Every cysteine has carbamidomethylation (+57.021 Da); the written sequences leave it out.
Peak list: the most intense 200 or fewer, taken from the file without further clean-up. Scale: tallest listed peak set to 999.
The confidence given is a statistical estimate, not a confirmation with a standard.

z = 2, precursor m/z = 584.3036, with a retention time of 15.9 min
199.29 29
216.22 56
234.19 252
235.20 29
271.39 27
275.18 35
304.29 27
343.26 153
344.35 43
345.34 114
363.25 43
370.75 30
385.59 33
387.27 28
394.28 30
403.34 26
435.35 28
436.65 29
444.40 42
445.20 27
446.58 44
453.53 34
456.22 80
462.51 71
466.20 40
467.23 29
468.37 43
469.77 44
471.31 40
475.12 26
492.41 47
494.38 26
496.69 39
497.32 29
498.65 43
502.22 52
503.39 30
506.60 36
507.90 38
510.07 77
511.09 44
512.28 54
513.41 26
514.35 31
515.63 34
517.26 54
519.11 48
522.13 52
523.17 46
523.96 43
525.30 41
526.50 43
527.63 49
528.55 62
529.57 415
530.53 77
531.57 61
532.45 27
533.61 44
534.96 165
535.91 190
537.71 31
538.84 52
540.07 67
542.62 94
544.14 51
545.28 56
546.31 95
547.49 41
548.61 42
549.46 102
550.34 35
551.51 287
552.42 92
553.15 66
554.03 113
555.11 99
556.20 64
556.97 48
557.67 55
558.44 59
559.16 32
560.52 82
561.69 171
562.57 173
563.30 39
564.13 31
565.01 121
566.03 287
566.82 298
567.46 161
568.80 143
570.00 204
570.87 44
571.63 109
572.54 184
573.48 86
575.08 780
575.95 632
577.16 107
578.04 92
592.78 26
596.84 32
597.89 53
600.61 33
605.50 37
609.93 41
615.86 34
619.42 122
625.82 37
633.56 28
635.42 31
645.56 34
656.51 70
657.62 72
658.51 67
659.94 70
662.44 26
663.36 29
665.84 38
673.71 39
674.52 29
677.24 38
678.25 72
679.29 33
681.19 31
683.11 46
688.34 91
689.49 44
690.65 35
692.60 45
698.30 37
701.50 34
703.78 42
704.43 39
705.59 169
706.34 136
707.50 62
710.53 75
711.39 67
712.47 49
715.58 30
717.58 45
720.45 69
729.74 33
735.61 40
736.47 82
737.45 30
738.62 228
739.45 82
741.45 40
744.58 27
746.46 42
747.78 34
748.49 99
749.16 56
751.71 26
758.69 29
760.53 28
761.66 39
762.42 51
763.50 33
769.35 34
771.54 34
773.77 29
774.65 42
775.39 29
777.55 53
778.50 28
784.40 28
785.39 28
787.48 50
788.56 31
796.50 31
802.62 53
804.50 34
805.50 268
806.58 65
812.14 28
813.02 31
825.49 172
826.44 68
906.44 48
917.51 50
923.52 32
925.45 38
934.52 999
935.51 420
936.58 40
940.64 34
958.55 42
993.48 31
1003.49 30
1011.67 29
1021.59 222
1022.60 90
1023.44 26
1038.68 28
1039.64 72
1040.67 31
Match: RADLYSVESK
ID confidence: 99%
Formula: C50H82N14O18
Explained intensity: 27%
Backbone bonds with an ion: 6 of 9
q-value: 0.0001
From protein: Omega-amidase NIT2 (Nit2, Q497B0)
Taxon: Rattus norvegicus
Residues the ladder does not order: R1-D3, S6-V7
Interpreted peaks:
y2: 234.19
y3: 363.25
y5: 549.46
y7: 825.49
b3: 343.26
b4: 456.22
b5: 619.42
b7: 805.50
b8: 934.52
b9: 1021.59
b6-H2O: 688.34
b7-H2O: 787.48
b8-NH3: 917.51
precursor-H2O²⁺: 575.08
y5 13C: 550.34
b6-H2O 13C: 689.49
b7-H2O 13C: 788.56
b7 13C: 806.58
y7 13C: 826.44
b8 13C: 935.51
b9 13C: 1022.60

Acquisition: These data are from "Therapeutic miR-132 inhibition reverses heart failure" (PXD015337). Organism: Rattus norvegicus. Experimental condition: material: neonatal rat cardiomyocytes, membrane protein fraction. The protease used was trypsin. The peptides were measured on Orbitrap Fusion Lumos. The fragment scans are low resolution (about ±0.5 m/z).